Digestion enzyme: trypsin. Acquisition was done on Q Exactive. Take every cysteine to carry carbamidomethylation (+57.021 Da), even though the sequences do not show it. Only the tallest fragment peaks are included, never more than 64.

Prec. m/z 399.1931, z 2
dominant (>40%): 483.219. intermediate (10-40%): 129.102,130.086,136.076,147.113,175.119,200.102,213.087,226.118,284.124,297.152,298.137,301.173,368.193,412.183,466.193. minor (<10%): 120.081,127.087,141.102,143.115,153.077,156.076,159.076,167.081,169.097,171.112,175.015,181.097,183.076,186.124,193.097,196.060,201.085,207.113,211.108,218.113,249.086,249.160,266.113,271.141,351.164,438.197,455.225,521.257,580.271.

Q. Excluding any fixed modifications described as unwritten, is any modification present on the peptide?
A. No, none to report.

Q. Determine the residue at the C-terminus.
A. Alanine, written A.

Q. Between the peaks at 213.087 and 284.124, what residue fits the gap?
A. Observed difference: 71.037. Matching residue: alanine (A). Residue mass: 71.037.

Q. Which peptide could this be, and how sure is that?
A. DPAQAPQA, 99%

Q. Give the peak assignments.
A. y2 218.113, b2 213.087, b3 284.124, b4 412.183, b5 483.219, b6 580.271, y2-H2O 200.102, y2-NH3 201.085, y3-NH3 298.137, y4-H2O 368.193, b3-H2O 266.113, b5-NH3 466.193, a5 455.225, internal-PA-CO 141.102, internal-PA 169.097, internal-PQ 226.118, internal-AQA 271.141

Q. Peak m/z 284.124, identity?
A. m/z: 284.124 | Ion: b3 | Description: the first 3 residues (DPA), charge 1+